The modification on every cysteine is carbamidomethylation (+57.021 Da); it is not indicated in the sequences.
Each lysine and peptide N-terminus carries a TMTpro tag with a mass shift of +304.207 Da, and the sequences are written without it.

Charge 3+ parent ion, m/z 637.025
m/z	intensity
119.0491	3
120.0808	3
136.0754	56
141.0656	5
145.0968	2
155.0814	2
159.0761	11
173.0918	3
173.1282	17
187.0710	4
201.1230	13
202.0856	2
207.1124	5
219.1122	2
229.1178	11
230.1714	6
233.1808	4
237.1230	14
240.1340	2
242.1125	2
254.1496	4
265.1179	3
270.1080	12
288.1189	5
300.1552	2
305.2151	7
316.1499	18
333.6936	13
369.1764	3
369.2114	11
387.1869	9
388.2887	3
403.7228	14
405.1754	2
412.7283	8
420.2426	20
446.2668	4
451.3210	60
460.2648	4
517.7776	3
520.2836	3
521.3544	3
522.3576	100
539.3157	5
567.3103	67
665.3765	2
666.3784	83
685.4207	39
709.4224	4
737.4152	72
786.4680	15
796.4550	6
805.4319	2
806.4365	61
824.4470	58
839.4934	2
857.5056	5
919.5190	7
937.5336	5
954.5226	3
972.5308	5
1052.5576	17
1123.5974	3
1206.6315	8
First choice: DFVASIDATYAK
Posterior probability: 99%
Other contenders: none in contention
Chemical formula: C75[13C]14H139N15[15N]4O26
Calculated monoisotopic mass: 1908.0490 Da
Matched intensity: 89%
Bonds covered: 11 of 11
From protein: DNA replication licensing factor MCM3 (MCM3, P25205)
Location: 82-93
Protein's organism: Homo sapiens
Observed mass: 1908.053 Da
Residues the ladder does not order: none
Assigned peaks: 522.3576 (y2), 666.3784 (b3), 737.4152 (b4), 567.3103 (b2), 806.4365 (b5-H2O), 451.3210 (y1), 824.4470 (b5), 136.0754 (immonium Y), 685.4207 (y3), 420.2426 (b1), 316.1499 (internal SID), 173.1282 (internal SI-CO), 1052.5576 (b7), 786.4680 (y4), 237.1230 (internal TY-CO), 201.1230 (internal SI), 270.1080 (internal DAT-H2O), 229.1178 (internal ID), 159.0761 (internal AS), 387.1869 (internal ASID), 1206.6315 (b9-H2O), 305.2151 (whole tag), 919.5190 (b6-H2O), 796.4550 (a5), 972.5308 (y6), 539.3157 (a2), 937.5336 (b6), 857.5056 (y5), 141.0656 (internal AS-H2O), 288.1189 (internal DAT), 187.0710 (internal DA), 709.4224 (a4), 173.0918 (internal AT), 1123.5974 (b8), 954.5226 (y6-H2O), 120.0808 (immonium F), 265.1179 (internal TY), 839.4934 (y5-H2O), 300.1552 (internal IDA), 145.0968 (internal AT-CO), 155.0814 (internal AT-H2O)

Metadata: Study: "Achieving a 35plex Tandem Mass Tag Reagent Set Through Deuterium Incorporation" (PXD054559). Sample species: Homo sapiens. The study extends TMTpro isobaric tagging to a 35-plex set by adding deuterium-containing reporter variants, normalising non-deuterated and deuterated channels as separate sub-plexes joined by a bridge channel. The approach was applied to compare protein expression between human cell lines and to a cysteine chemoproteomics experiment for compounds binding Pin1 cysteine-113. Conditions of this sample: material: cells. The proteins underwent trypsin digestion. Fragmentation: HCD.